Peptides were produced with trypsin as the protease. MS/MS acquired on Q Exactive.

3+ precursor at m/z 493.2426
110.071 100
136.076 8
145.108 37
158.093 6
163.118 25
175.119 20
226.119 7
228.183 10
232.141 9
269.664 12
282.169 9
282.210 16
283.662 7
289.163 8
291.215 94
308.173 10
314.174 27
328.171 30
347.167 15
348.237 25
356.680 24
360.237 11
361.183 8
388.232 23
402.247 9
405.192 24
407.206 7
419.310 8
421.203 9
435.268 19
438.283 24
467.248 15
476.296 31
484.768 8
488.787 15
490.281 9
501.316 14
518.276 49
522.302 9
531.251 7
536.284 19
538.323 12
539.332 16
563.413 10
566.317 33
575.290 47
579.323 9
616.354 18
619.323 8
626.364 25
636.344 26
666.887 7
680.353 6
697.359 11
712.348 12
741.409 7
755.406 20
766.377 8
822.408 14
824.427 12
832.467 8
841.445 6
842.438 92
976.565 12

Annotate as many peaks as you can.
y1 at 175.119, y6 at 575.290, y7 at 712.348, y7^2+ at 356.680, y8^2+ at 421.203, b1 at 308.173, b3 at 536.284, b5 at 766.377, y1-NH3 at 158.093, b4-H2O at 619.323, immonium H at 110.071, immonium Y at 136.076, intact tag at 145.108

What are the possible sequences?
[+144.1021]-YIDTEHGGSQAR (almost certain)